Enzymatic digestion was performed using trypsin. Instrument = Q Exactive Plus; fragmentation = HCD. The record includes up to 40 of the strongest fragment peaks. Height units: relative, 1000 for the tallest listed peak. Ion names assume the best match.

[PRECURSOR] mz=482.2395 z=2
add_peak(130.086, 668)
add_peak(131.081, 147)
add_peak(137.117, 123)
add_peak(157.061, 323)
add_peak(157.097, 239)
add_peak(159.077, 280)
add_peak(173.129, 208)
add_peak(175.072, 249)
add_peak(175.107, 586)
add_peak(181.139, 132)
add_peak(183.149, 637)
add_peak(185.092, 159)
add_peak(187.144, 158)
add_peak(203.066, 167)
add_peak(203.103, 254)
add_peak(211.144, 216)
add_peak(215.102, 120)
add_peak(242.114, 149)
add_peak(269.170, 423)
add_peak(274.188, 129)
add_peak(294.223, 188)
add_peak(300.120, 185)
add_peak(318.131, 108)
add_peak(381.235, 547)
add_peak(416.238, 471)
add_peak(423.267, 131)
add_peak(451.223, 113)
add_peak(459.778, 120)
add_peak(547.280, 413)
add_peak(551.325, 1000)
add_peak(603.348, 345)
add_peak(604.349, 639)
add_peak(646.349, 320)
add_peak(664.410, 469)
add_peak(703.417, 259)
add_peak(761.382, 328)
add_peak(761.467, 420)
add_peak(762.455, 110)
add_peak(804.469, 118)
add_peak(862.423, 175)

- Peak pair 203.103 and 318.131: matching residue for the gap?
  Observed 115.028, residue mass 115.027, matched to aspartate (D).

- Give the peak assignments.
  269.170 [y3], 416.238 [y4], 547.280 [y5], 646.349 [y6], 761.382 [y7], 862.423 [y8], 203.103 [b2], 318.131 [b3], 137.117 [y1-H2O], 185.092 [b2-H2O], 300.120 [b3-H2O], 175.107 [a2]

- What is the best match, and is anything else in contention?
  TTDVMFGGK(+8) (99%)

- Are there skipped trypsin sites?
  None.

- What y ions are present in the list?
  y3, y4, y5, y6, y7 and y8.